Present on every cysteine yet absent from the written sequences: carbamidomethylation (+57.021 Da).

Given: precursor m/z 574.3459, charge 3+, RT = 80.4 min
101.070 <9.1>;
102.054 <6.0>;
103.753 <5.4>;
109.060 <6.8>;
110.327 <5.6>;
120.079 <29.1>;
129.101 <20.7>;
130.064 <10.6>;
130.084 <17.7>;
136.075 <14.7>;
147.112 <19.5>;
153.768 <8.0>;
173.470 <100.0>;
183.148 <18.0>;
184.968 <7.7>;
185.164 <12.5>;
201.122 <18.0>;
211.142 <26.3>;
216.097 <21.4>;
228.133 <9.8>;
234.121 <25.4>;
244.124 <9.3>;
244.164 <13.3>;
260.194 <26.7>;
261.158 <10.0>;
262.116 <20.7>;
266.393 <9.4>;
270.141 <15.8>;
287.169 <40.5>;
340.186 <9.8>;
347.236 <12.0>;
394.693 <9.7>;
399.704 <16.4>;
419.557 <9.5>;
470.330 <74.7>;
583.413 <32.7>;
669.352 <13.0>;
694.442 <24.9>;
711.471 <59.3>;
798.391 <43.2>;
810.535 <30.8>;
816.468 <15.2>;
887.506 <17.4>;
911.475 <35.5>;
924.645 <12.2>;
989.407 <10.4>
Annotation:
| m/z | ion |
|---|---|
| 101.070 | Imm-Q |
| 102.054 | Imm-E |
| 129.101 | y1-H2O |
| 130.084 | y1-NH3 |
| 147.112 | y1 |
| 183.148 | internal-PI-CO |
| 211.142 | internal-PI |
| 216.097 | b2 |
| 228.133 | internal-VQ |
| 260.194 | y2 |
| 340.186 | internal-PIE |
| 399.704 | b7^2 |
| 470.330 | y4 |
| 583.413 | y5 |
| 669.352 | b6 |
| 694.442 | y6-NH3 |
| 711.471 | y6 |
| 798.391 | b7 |
| 810.535 | y7 |
| 911.475 | b8 |
Best match: SQDKPIELVQLPLLK (99%)
Modifications: none | Molecular formula: C79H137N19O23

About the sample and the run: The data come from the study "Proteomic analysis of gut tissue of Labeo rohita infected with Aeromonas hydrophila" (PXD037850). The specimen is from Labeo rohita. Experimental condition: material: intestine tissue; treatment: vehicle (PBS injection); time: 48 hours post infection. The digest was prepared with trypsin. Recorded with HCD fragmentation (instrument: Orbitrap Fusion).